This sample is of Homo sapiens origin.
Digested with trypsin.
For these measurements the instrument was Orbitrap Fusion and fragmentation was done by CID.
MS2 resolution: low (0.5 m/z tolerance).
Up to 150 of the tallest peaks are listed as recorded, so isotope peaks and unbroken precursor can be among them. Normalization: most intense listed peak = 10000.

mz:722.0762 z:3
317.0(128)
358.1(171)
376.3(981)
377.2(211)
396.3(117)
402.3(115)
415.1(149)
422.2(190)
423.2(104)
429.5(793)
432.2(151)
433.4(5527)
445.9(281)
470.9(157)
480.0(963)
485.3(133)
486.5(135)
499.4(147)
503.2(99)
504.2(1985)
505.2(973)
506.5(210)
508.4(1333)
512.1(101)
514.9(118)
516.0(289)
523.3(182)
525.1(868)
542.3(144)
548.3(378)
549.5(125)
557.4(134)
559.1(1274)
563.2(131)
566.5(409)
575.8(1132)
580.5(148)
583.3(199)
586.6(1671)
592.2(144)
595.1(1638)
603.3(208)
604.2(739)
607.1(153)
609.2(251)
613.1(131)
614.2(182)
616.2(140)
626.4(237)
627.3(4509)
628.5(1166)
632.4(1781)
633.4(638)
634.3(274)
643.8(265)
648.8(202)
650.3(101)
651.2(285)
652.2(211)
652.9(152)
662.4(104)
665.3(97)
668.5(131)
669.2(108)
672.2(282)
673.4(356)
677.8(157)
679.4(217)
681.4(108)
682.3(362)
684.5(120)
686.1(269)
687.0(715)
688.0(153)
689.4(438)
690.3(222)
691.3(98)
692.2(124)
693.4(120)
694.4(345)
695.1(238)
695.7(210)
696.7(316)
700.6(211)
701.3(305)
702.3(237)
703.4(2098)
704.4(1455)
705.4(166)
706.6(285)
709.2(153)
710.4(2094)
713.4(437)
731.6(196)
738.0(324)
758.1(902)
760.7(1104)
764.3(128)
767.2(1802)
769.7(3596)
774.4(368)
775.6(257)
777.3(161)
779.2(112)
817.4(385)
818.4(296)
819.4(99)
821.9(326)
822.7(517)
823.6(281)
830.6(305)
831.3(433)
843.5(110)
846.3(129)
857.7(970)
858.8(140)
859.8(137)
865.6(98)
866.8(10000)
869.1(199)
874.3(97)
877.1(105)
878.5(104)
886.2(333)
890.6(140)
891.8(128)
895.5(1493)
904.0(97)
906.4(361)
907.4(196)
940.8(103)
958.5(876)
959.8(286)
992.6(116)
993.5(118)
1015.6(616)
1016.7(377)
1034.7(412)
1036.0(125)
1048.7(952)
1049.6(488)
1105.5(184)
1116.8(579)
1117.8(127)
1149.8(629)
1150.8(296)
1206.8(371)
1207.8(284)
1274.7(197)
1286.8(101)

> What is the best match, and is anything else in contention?
[+229.1629]-GAAPTPPGK[+42.0106]TGPSAAQAGK[+229.1629] [0.99]

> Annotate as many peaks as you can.
  376.3 y1
  433.4 y2
  504.2 y3
  632.4 y4
  703.4 y5
  774.4 y6
  958.5 y8
  480.0 y8^2
  1015.6 y9
  508.4 y9^2
  559.1 y10^2
  769.7 y14^2
  627.3 b5
  1048.7 b9
  525.1 b9^2
  575.8 b10^2
  1206.8 b11
  767.2 b15^2
  866.8 b17^2
  595.1 b11-18^2
  758.1 b15-18^2
  857.7 b17-18^2
  377.2 y1 13C
  628.5 b5 13C
  633.4 y4 13C
  1016.7 y9 13C
  1049.6 b9 13C
  1207.8 b11 13C

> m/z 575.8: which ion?
m/z 575.8 is labelled b10^2, which refers to the first 10 residues (GAAPTPPGKT), charge 2+.

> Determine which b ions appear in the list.
b5, b9, b10, b11, b15 and b17.